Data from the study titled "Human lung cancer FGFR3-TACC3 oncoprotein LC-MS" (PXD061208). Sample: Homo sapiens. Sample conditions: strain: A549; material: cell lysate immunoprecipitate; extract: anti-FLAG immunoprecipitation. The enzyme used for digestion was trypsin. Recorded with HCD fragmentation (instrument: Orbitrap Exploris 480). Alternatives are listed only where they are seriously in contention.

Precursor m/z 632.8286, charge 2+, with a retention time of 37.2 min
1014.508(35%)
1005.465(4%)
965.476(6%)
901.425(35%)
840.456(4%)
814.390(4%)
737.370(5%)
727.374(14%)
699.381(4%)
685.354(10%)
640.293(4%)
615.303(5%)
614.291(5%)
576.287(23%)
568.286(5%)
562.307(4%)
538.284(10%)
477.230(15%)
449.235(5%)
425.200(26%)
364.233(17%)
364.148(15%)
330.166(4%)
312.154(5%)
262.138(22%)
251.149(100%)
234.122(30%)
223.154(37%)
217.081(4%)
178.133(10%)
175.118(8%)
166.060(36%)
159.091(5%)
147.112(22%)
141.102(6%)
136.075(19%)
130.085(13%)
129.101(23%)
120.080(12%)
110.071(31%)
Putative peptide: LHISEFLYDK
Estimated confidence: 0.99
Modified residues: none; Formula: C60H89N13O17; Error: -5.8 ppm; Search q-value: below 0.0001; Measured neutral mass: 1263.643 Da
Fragment ions:
110.071 → H immonium
120.080 → F immonium
129.101 → y1-H2O
130.085 → y1-NH3
136.075 → Y immonium
147.112 → y1
217.081 → internal SE
223.154 → a2
251.149 → b2
262.138 → y2
312.154 → internal ISE-H2O
330.166 → internal ISE
364.148 → internal SEF
364.233 → b3
425.200 → y3
477.230 → internal ISEF
538.284 → y4
576.287 → y9^2
685.354 → y5
699.381 → a6
727.374 → b6
814.390 → y6
840.456 → b7
901.425 → y7
1014.508 → y8